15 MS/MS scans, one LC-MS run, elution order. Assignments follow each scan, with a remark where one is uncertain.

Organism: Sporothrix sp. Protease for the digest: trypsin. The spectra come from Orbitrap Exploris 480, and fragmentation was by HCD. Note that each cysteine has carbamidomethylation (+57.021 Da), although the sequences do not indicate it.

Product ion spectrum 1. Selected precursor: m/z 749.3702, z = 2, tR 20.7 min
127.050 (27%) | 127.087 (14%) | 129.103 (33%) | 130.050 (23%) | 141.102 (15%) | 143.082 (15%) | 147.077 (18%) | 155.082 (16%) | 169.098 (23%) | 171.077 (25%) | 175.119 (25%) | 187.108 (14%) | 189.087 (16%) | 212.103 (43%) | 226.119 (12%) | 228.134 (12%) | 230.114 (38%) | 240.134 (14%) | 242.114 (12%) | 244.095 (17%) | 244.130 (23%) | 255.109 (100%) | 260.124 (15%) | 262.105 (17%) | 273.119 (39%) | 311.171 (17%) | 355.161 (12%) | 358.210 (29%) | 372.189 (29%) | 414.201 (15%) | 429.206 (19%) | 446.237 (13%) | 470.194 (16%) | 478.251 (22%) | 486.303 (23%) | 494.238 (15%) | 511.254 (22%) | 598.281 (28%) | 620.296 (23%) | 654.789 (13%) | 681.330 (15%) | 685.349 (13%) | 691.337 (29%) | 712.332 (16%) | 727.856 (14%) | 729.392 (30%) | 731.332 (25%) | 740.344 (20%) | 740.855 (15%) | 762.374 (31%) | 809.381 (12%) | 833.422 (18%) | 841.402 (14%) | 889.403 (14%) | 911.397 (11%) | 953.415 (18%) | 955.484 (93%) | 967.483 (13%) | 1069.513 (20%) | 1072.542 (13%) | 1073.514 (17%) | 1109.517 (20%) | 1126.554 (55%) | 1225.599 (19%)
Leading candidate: [Carbamyl]-TQVGNPEGADKPNK - highly likely
PTMs: carbamylation on the N-terminus | From protein: Fructose-bisphosphate aldolase (FBA1_1, A0ABP0ARU0) | Protein positions: 316-329
Ions assigned: 129.103 y1-18; 244.130 y2-17; 255.109 b2-18; 273.119 b2; 355.161 b3-17; 358.210 y3; 372.189 b3; 429.206 b4; 478.251 y9^2; 486.303 y4; 598.281 int(PEGADK); 729.392 y7; 740.855 p-17^2; 841.402 y8-17; 955.484 y9; 1069.513 y10; 1109.517 y11-17; 1126.554 y11; 1225.599 y12

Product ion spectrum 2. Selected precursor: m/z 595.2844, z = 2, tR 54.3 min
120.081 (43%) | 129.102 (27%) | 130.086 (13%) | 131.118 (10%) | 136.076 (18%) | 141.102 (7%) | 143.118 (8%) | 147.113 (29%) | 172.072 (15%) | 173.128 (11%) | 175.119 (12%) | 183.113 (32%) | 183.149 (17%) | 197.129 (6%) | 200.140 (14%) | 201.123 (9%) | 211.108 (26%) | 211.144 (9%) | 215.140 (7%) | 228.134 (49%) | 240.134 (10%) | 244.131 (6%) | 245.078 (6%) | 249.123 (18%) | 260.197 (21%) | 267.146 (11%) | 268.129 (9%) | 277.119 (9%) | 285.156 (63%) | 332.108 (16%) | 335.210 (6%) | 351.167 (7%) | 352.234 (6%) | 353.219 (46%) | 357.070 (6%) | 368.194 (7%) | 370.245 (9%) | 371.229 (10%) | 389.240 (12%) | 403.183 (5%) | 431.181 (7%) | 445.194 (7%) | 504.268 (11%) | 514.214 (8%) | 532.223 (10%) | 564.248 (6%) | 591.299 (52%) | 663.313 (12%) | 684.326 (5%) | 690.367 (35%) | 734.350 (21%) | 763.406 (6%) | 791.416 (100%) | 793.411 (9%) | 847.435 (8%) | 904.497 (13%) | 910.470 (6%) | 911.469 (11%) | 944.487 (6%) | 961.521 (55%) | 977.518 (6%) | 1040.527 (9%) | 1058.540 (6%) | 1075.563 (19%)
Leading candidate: EDPLAVEEMR with an M+1 precursor - highly likely
PTMs: none
Ions assigned: 175.119 y1; 245.078 b2; 564.248 y4; 663.313 y5; 734.350 y6; 847.435 y7; 944.487 y8

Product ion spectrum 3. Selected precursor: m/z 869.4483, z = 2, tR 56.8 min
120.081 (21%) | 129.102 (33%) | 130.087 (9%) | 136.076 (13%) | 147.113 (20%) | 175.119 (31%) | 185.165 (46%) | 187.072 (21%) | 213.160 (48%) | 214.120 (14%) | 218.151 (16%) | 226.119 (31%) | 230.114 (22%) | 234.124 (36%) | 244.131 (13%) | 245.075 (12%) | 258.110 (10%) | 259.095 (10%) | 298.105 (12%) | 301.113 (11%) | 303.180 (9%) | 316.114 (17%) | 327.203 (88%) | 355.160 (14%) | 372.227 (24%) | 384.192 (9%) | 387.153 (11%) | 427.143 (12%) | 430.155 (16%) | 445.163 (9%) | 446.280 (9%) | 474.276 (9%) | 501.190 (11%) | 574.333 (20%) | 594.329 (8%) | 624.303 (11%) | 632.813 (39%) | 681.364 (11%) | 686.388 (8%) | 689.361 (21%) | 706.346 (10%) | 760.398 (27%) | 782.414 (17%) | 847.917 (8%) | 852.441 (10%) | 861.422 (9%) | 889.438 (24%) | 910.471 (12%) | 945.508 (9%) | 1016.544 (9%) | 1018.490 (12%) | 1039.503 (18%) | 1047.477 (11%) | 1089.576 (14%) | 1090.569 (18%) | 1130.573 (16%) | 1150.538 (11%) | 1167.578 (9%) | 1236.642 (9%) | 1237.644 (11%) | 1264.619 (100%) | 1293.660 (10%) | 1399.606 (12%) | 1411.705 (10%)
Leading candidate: IVNFPQEQTSYNVAK - almost certain
PTMs: none | From protein: L-xylulose reductase (LXR1, A0ABP0BAT8) | Protein positions: 164-178
Ions assigned: 120.081 imm. F; 129.102 y1-18; 130.087 y1-17; 136.076 imm. Y; 147.113 y1; 185.165 a2; 213.160 b2; 214.120 int(VN); 218.151 y2; 226.119 int(PQ); 230.114 int(QT); 258.110 int(QE); 327.203 b3; 355.160 int(PQE); 446.280 a4; 474.276 b4; 594.329 y5; 624.303 y11-17^2; 632.813 y11^2; 681.364 y6; 706.346 y12^2; 782.414 y7; 910.471 y8; 1039.503 y9; 1150.538 y10-17; 1167.578 y10; 1264.619 y11; 1411.705 y12

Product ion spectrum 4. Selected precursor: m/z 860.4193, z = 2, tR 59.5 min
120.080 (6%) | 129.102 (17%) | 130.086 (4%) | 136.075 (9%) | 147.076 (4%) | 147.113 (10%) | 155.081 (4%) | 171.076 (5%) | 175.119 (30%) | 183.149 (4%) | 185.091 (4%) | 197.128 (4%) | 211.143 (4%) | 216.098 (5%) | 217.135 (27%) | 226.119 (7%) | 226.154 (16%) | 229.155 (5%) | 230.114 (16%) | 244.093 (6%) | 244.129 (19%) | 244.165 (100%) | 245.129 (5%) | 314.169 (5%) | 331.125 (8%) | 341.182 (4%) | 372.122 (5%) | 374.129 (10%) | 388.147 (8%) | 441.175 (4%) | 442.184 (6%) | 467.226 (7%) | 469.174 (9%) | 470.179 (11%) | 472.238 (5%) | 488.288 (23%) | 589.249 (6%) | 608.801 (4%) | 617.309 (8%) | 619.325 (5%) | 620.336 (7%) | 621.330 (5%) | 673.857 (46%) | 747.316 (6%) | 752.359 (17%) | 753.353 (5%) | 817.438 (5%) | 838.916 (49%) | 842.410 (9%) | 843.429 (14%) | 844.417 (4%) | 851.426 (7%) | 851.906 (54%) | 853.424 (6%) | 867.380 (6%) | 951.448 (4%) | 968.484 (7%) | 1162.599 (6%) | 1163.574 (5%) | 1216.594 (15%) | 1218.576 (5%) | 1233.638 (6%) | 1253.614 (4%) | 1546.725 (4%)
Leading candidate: [Carbamyl]-SQDLPLRDGVEYER - less likely
Ions assigned: 136.075 imm. Y; 175.119 y1; 374.129 b3; 467.226 y3; 608.801 y10-17^2; 617.309 y10^2; 673.857 y11^2; 752.359 y6; 851.426 p-18^2; 851.906 p-17^2; 867.380 y7; 951.448 b8-17; 968.484 b8; 1216.594 y10-17; 1233.638 y10; 1253.614 b11

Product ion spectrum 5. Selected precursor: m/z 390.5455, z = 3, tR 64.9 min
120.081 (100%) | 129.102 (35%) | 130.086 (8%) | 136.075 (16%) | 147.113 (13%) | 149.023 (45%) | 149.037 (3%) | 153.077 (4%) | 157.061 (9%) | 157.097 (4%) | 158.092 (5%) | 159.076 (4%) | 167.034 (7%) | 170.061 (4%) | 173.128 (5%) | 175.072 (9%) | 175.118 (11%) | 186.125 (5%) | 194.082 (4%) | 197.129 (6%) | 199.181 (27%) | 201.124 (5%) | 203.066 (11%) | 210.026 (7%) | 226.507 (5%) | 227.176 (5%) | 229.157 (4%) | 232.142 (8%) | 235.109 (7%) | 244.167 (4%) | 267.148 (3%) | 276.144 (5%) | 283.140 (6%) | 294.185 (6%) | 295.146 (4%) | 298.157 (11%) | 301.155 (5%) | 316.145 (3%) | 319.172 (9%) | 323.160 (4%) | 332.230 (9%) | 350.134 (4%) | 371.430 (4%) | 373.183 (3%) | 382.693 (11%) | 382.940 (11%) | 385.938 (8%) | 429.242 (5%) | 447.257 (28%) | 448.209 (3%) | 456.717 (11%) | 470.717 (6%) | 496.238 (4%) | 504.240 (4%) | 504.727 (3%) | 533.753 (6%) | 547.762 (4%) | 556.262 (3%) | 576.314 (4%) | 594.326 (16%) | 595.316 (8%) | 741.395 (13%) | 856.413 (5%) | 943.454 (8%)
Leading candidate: LLSDFFN[Deamidated]GKK - almost certain
PTMs: deamidation on N7
Ions assigned: 120.081 imm. F; 129.102 y1-18; 130.086 y1-17; 147.113 y1; 199.181 a2; 227.176 b2; 332.230 y3; 350.134 int(SDF); 447.257 y4; 594.326 y5; 741.395 y6; 943.454 y8

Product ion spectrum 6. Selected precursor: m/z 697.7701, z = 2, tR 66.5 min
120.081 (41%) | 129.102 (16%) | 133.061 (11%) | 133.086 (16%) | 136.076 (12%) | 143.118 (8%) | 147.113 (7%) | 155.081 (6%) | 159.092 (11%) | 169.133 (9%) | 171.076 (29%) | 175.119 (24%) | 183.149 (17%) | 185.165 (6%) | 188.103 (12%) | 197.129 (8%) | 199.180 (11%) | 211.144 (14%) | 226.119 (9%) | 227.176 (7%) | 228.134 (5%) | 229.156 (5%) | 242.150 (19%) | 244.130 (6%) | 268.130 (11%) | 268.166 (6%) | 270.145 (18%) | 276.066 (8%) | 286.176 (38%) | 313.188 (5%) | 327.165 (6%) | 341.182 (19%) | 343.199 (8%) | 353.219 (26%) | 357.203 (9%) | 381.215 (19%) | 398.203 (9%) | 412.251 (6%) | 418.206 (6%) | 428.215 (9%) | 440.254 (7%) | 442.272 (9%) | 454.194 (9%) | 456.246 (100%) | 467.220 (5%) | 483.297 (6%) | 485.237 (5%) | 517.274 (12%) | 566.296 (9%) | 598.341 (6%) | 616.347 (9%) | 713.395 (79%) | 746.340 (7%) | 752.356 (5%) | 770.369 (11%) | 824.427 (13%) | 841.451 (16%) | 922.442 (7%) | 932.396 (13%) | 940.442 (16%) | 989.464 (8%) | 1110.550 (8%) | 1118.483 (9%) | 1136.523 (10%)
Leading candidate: DCWGEMYNYR with an M+1 precursor - more likely than not
Ions assigned: 136.076 imm. Y; 159.092 imm. W; 175.119 y1; 276.066 b2; 746.340 y5; 932.396 y7; 1118.483 y8

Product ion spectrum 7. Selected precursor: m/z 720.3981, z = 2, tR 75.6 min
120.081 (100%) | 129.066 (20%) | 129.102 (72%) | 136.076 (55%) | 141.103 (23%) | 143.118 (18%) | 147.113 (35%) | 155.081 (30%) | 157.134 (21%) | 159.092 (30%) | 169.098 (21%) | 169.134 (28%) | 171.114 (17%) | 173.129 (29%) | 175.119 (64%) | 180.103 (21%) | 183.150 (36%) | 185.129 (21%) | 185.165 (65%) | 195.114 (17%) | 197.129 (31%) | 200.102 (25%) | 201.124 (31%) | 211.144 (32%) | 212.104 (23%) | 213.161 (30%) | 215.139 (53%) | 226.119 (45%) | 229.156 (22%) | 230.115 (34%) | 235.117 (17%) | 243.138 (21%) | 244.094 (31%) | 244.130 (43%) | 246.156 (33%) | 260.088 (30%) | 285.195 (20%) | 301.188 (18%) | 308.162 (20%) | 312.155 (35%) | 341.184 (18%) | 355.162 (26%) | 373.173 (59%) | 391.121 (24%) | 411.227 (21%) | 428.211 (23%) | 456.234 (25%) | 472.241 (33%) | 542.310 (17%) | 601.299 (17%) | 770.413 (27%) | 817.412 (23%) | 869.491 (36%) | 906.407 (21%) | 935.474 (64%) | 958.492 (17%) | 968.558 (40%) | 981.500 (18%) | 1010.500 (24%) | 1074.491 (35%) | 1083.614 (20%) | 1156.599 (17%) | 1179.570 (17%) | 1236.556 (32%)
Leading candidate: [Carbamyl]-DTLVVVTATVGGHK - about even
Ions assigned: 129.102 y1-18; 147.113 y1; 260.088 b2; 355.162 b3-18; 373.173 b3; 472.241 b4; 770.413 y8; 869.491 y9; 968.558 y10

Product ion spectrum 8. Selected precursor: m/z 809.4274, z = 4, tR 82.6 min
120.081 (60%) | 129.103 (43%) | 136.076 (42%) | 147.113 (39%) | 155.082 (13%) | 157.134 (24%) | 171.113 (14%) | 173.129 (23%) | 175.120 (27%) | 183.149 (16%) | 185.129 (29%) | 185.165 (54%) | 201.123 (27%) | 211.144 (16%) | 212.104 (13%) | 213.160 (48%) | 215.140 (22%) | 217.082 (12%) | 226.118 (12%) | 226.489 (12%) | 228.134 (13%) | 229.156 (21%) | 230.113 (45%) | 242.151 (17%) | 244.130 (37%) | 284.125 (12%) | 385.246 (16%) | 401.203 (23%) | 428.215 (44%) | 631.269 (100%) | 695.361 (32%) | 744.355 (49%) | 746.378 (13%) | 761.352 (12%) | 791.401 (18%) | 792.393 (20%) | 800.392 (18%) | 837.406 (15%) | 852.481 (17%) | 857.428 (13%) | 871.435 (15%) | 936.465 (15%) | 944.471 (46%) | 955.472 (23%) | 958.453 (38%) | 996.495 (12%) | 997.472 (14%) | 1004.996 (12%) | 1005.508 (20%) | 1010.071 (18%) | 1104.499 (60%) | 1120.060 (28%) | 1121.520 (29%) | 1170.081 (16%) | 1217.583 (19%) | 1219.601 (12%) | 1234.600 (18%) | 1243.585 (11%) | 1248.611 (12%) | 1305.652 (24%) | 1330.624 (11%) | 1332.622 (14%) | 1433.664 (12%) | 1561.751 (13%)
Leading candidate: VILAGAVNGTVTEVGYKPELFDRDEENAVK with an M+1 precursor - highly likely
PTMs: none | From protein: Beta subunit of fatty acid synthetase (FAS1_2, A0ABP0B1J6) | Protein positions: 539-568
Ions assigned: 120.081 imm. F; 129.103 y1-18; 136.076 imm. Y; 147.113 y1; 185.165 a2; 213.160 b2; 228.134 int(GAV); 229.156 y2-17; 242.151 int(LAG); 955.472 y16^2; 996.495 y17-17^2; 1004.996 y17^2; 1120.060 y19^2; 1248.611 y22^2; 1305.652 y23^2; 1561.751 y13

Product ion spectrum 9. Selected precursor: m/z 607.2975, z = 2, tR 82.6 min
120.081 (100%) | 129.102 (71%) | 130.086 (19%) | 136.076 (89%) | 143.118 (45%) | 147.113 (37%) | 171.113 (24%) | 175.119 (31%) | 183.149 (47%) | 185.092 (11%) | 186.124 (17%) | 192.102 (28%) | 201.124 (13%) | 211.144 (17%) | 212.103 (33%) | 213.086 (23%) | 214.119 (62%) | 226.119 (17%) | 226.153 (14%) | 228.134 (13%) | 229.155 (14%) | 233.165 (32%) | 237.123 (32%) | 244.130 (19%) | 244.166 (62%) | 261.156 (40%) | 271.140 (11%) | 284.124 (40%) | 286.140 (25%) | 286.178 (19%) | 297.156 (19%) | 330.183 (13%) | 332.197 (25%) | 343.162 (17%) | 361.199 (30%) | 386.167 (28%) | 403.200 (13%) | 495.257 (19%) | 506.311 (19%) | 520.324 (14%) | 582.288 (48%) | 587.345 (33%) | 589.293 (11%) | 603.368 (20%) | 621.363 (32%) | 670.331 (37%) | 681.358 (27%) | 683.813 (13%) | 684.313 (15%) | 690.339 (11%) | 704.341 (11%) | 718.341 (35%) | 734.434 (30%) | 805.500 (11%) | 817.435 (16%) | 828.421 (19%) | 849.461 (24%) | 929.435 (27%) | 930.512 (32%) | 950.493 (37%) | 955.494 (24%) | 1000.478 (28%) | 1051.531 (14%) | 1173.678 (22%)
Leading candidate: [Carbamyl]-GLGDFVSYANK - highly likely
PTMs: carbamylation on the N-terminus
Ions assigned: 120.081 imm. F; 129.102 y1-18; 130.086 y1-17; 136.076 imm. Y; 147.113 y1; 186.124 a2; 214.119 b2; 244.130 y2-17; 261.156 y2; 271.140 b3; 286.140 int(LGD); 332.197 y3; 386.167 b4; 495.257 y4; 582.288 y5; 681.358 y6; 828.421 y7; 1000.478 y9

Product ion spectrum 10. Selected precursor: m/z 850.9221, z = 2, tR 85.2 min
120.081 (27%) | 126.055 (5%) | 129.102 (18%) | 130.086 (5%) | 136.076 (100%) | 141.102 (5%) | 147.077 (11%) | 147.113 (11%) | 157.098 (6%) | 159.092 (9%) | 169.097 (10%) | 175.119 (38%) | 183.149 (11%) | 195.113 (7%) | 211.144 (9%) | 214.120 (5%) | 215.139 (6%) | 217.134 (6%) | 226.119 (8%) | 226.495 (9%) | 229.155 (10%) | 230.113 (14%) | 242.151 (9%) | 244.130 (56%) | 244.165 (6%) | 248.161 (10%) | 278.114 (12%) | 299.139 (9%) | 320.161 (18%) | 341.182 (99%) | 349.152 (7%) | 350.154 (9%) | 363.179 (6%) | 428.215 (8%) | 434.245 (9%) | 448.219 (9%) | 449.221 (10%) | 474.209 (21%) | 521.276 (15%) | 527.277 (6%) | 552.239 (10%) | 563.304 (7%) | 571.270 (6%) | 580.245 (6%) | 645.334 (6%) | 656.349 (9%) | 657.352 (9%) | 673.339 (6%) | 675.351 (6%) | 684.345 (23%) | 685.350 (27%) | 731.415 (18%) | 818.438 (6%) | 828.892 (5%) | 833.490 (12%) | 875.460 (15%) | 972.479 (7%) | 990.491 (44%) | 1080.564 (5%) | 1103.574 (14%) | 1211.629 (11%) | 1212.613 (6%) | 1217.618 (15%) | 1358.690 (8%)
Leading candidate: VGYYNLDGSPLSWTK with an M+1 precursor - highly likely
PTMs: none
Ions assigned: 129.102 a2; 130.086 y1-17; 136.076 imm. Y; 147.113 y1; 157.098 b2; 159.092 imm. W; 248.161 y2; 320.161 b3; 434.245 y3; 521.276 y4; 580.245 b5-17; 731.415 y6; 818.438 y7; 875.460 y8; 972.479 y9-18; 990.491 y9; 1103.574 y10; 1217.618 y11

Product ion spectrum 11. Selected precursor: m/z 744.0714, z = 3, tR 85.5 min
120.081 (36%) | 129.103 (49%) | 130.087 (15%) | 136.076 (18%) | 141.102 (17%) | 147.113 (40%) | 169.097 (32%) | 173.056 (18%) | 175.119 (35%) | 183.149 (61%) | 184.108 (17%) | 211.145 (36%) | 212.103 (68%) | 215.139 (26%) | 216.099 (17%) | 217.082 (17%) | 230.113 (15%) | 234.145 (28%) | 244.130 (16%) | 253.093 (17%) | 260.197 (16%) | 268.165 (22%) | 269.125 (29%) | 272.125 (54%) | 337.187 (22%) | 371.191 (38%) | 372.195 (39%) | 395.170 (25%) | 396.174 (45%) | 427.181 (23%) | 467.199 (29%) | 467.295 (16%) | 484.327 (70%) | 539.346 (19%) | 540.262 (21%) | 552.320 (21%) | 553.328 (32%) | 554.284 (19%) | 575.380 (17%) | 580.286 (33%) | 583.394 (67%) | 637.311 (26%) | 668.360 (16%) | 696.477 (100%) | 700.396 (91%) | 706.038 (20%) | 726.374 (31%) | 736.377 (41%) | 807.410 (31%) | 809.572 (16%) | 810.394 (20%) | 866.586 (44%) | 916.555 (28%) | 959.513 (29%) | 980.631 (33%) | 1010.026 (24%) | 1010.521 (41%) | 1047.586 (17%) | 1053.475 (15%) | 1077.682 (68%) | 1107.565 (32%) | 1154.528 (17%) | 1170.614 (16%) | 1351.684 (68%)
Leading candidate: LPPAEELKPFPTVCQTVFR with an M+1 precursor - highly likely
PTMs: only the fixed ones
Ions assigned: 120.081 imm. F; 175.119 y1; 183.149 a2; 211.145 b2; 554.284 y9^2; 706.038 y18^3; 810.394 y6; 1010.026 y17^2; 1010.521 y17^2+i; 1107.565 y9; 1351.684 y11

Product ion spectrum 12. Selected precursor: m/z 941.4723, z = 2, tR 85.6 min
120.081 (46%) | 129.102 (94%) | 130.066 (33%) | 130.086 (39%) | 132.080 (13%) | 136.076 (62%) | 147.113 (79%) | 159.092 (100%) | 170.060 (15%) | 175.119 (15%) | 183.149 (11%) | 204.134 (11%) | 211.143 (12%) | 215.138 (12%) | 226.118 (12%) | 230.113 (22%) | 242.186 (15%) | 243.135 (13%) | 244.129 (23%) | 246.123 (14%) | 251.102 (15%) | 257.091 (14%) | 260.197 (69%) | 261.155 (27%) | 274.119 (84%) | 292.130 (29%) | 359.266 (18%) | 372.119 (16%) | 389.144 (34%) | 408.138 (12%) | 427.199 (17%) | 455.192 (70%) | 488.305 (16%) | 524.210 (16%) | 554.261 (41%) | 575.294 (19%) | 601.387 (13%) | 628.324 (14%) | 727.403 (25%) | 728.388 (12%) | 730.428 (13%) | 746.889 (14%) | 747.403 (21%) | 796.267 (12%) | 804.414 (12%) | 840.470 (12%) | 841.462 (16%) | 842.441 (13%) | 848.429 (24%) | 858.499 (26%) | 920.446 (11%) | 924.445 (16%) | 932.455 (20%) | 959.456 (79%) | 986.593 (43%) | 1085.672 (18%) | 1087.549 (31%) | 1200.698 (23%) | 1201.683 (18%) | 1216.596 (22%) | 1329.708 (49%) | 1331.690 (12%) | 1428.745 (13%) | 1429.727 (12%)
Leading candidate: WSDYEDVKQELEVLK with an M+1 precursor - almost certain
PTMs: none
Ions assigned: 129.102 y1-18; 130.086 y1-17; 136.076 imm. Y; 147.113 y1; 159.092 imm. W; 215.138 int(EL-28); 242.186 y2-18; 243.135 int(EL); 246.123 a2; 260.197 y2; 274.119 b2; 359.266 y3; 389.144 b3; 408.138 int(DYE); 488.305 y4; 601.387 y5; 730.428 y6; 746.889 y12^2; 796.267 b6; 804.414 y13^2; 840.470 y7-18; 841.462 y7-17; 858.499 y7; 932.455 p-17^2; 986.593 y8; 1085.672 y9; 1200.698 y10; 1329.708 y11

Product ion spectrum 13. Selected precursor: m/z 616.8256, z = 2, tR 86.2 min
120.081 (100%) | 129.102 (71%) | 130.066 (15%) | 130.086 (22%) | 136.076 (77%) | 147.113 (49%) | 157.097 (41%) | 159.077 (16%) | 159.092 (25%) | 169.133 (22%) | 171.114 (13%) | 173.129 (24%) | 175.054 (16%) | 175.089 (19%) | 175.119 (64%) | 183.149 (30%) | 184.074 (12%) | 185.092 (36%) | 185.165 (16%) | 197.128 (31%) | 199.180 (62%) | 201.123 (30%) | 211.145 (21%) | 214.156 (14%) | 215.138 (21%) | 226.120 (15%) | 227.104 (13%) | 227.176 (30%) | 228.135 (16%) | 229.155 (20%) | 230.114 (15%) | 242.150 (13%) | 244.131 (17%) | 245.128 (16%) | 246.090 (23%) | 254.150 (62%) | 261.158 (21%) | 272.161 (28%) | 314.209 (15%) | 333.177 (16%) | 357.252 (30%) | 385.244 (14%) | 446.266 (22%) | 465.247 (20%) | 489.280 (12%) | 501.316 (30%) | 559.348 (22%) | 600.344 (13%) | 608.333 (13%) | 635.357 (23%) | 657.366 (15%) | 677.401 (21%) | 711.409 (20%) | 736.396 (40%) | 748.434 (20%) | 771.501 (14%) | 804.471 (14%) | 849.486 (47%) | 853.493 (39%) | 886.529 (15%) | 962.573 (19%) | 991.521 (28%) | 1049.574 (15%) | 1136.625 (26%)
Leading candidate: unidentified

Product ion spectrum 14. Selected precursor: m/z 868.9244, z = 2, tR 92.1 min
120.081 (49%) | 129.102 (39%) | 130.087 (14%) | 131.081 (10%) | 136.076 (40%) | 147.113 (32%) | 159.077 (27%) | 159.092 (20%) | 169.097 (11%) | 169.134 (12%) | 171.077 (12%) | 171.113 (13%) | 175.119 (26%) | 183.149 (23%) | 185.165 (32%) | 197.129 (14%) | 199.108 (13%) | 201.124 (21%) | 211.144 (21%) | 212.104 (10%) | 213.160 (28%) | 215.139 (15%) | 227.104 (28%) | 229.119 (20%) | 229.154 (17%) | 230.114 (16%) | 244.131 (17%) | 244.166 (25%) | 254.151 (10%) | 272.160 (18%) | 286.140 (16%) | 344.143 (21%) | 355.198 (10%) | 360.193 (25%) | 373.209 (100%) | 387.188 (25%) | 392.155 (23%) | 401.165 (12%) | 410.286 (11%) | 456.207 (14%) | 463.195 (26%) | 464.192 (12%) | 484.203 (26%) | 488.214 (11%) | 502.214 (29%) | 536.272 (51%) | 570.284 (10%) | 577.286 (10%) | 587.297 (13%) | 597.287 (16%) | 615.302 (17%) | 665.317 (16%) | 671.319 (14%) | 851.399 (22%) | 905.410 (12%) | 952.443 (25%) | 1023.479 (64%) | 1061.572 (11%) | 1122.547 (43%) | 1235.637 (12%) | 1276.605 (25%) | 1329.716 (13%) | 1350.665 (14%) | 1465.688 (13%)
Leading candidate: TGLDDLVATWEYPEK - almost certain
PTMs: none
Ions assigned: 129.102 y1-18; 130.087 y1-17; 131.081 a2; 136.076 imm. Y; 147.113 y1; 159.077 b2; 159.092 imm. W; 171.113 int(GL); 185.165 int(LV-28); 199.108 int(PE-28); 201.124 int(LD-28); 213.160 int(LV); 227.104 int(PE); 229.119 int(LD); 244.166 a3; 254.151 b3-18; 272.160 b3; 286.140 int(GLD); 344.143 int(LDD); 355.198 y3-18; 373.209 y3; 387.188 b4; 401.165 int(GLDD); 484.203 b5-18; 488.214 int(ATWE); 502.214 b5; 536.272 y4; 597.287 b6-18; 615.302 b6; 665.317 y5; 851.399 y6; 952.443 y7; 1023.479 y8; 1122.547 y9; 1235.637 y10; 1350.665 y11; 1465.688 y12

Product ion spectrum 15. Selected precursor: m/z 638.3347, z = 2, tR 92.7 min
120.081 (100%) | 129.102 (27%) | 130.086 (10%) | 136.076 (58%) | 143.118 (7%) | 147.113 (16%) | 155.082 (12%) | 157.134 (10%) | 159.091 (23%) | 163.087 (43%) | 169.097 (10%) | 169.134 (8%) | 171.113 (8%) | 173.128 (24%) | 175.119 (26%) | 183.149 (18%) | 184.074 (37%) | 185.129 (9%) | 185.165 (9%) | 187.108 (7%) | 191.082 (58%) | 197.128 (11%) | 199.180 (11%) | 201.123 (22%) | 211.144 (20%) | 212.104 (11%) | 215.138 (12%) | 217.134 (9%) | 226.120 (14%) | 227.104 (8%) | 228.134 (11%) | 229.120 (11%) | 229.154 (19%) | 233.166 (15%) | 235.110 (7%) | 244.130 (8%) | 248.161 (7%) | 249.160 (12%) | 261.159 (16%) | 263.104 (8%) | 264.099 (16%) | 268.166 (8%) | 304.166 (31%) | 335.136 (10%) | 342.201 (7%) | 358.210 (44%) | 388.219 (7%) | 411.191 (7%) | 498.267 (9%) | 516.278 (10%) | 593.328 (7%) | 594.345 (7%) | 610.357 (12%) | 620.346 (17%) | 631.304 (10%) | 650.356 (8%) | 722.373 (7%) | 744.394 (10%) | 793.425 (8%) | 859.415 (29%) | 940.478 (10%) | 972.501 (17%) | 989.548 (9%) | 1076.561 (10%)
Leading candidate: [Carbamyl]-FLIDLDGTPNK - highly likely
PTMs: carbamylation on the N-terminus
Ions assigned: 120.081 imm. F; 129.102 y1-18; 130.086 y1-17; 147.113 y1; 163.087 a1; 191.082 b1; 244.130 y2-17; 261.159 y2; 304.166 b2; 342.201 int(LID); 358.210 y3; 498.267 y5-18; 516.278 y5; 631.304 y6; 744.394 y7; 859.415 y8; 972.501 y9